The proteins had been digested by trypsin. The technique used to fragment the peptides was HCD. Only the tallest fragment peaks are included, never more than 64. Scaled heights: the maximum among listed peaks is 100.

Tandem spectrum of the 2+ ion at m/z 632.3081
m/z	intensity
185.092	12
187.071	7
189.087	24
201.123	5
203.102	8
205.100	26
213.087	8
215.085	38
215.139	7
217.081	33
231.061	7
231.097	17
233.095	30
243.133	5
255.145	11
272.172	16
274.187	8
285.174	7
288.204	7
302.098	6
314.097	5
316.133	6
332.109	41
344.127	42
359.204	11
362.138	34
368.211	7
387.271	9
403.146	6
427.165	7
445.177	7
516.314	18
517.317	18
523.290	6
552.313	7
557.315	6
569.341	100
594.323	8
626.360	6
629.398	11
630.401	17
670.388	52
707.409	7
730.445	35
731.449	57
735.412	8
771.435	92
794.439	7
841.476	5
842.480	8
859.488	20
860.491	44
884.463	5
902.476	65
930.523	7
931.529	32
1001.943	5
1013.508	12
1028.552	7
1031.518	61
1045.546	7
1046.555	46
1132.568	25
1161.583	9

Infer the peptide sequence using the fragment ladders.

The precursor ion at m/z 632.3081 carries charge 2+, so its neutral mass is 1262.602 Da.

Here is the y series, read from the C-terminus and starting from water plus a proton (19.018):
y2 272.172: +253.154 = a mass that would fit P + R
y3 359.204: +87.032 = S
y5 569.341: +210.137 = a mass that would fit L/I + P
y6 670.388: +101.047 = T
y7 771.435: +101.047 = T
y8 902.476: +131.041 = M
y9 1031.518: +129.042 = E
y10 1132.568: +101.050 = T
Last y ion to MH+: 131.04 = M

b series, read from the N-terminus, beginning at a proton (1.007):
b2 233.095: +232.088 = a mass that would fit M + T
b3 362.138: +129.043 = E

So far the sequence reads MTEMTT[210.137]S[253.154], with masses in place of the unread parts.

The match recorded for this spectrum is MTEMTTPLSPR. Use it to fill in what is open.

PL weighs 210.137, for the gap of 210.137.
PR weighs 253.154, for the gap of 253.154.
Total: 1262.600 Da calculated, 1262.602 Da from the precursor.

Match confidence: secure, 99%
Peaks accounted for: y2 at 272.172; y3 at 359.204; y5 at 569.341; y5++ at 285.174; y6 at 670.388; y7 at 771.435; y8 at 902.476; y9 at 1031.518; y10 at 1132.568; b2 at 233.095; b3 at 362.138; y2-NH3 at 255.145; y5-NH3 at 552.313; y8-H2O at 884.463; y9-H2O at 1013.508; b2-H2O at 215.085; b3-H2O at 344.127; a2 at 205.100; internal SP at 185.092; internal LS at 201.123; internal TT at 203.102; internal TE-H2O at 213.087; internal TE at 231.097
Probable second peptide in the scan: TDDAETIEIVR/2 at m/z 631.32, with b2 at 217.081; y2 at 274.187; b3 at 332.109; y3 at 387.271; b4 at 403.146; y4 at 516.314; y5 at 629.398; y6 at 730.445; y7 at 859.488; y8 at 930.523; y9 at 1045.546